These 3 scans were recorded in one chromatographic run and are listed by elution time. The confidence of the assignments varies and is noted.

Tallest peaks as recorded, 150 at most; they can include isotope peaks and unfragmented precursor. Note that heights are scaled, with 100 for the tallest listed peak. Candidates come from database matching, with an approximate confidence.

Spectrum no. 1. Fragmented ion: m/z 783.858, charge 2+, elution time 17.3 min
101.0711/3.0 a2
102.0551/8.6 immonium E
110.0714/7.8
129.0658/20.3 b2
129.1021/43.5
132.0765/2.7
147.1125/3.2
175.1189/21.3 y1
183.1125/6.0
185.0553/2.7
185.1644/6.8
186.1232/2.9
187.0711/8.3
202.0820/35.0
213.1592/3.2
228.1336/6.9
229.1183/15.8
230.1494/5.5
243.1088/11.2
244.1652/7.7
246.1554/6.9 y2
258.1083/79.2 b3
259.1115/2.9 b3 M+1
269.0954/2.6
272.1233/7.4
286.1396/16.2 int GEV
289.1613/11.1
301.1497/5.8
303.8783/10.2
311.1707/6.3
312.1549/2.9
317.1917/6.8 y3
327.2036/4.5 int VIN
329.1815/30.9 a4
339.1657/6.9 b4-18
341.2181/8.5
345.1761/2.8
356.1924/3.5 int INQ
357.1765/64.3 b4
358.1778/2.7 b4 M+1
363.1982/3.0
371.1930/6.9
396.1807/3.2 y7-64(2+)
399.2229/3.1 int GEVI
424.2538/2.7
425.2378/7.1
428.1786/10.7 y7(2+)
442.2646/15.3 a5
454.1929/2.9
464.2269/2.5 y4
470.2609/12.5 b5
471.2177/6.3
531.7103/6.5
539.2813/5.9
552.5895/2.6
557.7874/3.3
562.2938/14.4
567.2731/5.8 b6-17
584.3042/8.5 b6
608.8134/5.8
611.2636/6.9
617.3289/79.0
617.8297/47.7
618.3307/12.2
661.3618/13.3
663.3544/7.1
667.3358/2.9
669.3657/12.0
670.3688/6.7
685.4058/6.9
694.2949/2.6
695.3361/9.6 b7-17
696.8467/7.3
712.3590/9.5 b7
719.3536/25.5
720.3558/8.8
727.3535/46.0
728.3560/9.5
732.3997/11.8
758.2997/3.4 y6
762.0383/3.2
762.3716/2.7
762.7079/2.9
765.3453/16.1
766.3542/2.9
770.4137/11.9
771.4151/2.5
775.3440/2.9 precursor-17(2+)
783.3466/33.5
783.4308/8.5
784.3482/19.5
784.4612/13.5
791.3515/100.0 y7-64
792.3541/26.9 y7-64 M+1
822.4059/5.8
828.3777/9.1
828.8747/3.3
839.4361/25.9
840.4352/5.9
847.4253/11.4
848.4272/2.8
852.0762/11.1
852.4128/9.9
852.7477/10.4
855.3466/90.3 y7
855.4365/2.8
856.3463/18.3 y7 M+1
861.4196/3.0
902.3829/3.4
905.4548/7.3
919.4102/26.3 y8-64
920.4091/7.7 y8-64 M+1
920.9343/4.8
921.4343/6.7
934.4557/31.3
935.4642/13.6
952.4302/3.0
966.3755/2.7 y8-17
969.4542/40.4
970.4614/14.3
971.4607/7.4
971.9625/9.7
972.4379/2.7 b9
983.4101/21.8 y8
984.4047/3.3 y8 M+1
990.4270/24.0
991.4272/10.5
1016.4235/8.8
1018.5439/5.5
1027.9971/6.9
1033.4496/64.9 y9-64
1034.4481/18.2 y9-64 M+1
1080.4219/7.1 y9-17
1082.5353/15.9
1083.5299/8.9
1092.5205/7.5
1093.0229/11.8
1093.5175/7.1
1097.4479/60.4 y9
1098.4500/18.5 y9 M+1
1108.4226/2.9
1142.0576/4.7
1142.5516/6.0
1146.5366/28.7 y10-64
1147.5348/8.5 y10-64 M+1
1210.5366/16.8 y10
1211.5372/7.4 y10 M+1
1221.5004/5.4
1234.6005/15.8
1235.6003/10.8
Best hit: AGEVINQPM(diox)MM(ox)AAR (35%) / AGEVINQPM(diox)M(ox)MAAR (30%) / AGEVINQPMM(diox)M(ox)AAR (25%)

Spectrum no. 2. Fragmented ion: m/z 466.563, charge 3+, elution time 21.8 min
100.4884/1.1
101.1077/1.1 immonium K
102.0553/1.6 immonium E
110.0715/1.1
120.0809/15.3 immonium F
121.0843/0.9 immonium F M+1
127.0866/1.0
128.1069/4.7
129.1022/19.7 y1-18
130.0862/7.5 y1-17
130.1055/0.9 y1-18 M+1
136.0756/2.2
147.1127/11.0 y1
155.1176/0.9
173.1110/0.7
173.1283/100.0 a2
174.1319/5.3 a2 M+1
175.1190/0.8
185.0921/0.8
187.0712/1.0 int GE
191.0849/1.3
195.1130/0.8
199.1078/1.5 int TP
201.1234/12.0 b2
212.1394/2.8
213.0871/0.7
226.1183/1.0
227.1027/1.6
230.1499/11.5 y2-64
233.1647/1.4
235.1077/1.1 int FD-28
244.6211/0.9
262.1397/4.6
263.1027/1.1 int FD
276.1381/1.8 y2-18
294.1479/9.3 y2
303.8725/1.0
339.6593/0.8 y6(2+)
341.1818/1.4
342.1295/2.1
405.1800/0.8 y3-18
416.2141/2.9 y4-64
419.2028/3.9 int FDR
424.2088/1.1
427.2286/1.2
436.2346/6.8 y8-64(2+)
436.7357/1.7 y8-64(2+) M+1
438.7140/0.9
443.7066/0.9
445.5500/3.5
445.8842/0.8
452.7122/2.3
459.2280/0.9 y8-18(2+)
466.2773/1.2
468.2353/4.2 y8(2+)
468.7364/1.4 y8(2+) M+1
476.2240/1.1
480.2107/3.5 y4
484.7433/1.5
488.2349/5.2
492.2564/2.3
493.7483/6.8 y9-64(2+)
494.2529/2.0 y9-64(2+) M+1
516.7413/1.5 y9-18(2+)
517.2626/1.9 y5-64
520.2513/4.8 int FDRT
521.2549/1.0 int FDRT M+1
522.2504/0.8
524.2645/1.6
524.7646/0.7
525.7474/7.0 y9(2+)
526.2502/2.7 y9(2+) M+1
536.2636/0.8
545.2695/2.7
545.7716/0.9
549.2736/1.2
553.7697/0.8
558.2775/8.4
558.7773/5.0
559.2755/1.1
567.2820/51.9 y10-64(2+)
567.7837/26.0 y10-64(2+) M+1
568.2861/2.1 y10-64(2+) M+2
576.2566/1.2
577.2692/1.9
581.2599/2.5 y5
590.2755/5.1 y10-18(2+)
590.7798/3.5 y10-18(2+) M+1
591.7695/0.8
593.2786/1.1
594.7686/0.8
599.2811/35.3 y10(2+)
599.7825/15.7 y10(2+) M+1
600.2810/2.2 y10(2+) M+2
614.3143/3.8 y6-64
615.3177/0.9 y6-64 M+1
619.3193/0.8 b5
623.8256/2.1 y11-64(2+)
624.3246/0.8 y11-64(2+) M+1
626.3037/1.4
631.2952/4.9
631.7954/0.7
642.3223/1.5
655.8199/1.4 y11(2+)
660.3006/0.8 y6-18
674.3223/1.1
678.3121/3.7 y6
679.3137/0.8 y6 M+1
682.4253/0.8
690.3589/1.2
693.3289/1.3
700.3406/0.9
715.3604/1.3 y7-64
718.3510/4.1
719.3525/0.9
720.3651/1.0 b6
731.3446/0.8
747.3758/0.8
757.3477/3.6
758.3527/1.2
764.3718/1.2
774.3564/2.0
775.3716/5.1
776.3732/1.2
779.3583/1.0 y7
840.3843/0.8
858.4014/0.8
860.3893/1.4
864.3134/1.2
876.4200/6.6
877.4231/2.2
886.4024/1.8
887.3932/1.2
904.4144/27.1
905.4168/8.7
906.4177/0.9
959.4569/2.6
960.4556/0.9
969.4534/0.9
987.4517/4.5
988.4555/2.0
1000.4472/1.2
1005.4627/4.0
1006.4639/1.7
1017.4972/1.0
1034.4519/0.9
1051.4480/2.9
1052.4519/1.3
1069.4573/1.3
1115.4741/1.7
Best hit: SLFDRTPTGEM(ox)K (99%)
Theoretical neutral mass: 1396.6657 Da; Bonds covered: 10 of 11; Termini: one end was not made by the enzyme

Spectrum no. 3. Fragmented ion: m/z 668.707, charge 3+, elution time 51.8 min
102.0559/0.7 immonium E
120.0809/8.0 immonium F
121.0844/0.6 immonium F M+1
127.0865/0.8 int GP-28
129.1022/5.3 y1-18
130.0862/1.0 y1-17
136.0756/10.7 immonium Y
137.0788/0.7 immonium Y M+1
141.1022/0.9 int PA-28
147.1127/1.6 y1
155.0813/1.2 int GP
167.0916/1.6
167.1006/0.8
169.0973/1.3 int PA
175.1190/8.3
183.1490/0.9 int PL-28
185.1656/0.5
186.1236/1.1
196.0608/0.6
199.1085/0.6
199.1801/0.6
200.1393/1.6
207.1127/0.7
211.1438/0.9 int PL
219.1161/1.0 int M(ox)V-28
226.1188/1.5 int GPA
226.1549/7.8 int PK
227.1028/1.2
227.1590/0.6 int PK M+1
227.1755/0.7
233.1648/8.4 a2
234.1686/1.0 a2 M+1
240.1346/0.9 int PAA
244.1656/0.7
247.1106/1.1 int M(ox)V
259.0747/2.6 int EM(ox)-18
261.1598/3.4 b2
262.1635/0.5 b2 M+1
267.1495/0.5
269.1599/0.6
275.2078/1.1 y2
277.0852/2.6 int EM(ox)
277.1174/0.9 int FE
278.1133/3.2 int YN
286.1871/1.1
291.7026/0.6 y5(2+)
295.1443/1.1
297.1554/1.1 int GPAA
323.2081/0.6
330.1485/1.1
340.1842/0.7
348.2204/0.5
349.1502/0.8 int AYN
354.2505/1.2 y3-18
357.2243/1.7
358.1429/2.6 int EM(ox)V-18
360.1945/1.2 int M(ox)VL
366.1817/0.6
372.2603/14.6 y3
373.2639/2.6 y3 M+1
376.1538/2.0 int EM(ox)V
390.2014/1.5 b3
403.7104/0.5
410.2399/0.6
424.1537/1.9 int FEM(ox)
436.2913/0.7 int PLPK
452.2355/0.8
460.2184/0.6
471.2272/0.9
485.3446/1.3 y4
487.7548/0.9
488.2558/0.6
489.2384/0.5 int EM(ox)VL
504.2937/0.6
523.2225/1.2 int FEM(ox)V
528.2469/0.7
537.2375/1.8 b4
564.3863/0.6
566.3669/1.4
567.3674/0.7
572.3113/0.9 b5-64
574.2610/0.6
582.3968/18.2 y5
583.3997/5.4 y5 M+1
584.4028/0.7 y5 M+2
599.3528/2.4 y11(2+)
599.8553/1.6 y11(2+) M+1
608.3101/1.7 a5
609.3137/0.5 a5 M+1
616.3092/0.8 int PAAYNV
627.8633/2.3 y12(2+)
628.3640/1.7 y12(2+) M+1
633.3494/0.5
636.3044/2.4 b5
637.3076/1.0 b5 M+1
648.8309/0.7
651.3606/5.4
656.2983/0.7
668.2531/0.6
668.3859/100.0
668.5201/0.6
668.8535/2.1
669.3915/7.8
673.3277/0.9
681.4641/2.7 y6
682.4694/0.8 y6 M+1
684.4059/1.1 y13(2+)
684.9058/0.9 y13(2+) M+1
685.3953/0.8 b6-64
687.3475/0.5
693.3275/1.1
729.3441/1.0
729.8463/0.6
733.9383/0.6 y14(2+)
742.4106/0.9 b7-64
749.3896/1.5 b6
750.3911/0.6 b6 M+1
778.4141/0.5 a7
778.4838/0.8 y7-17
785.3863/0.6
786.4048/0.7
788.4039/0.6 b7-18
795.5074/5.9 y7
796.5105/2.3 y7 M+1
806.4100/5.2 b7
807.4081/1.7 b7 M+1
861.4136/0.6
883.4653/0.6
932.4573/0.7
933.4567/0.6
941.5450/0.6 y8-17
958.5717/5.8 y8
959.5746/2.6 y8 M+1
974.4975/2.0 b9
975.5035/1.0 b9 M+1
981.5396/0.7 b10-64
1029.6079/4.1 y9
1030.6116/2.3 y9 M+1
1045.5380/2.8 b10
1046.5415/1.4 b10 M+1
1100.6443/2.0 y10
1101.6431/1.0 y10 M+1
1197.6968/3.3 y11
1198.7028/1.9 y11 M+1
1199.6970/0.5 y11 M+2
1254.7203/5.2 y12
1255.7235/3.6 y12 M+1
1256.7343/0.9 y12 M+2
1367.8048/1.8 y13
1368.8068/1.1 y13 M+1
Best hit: LFEM(ox)VLGPAAYNVPLPKK as its M+1 isotope (99%)
Theoretical neutral mass: 2002.0962 Da; Bonds covered: 16 of 17

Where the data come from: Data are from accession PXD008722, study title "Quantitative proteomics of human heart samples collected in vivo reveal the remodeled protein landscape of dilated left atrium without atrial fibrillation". The sample was sourced from Homo sapiens. The protease used was trypsin. Fragmentation by HCD; spectra measured on Q Exactive.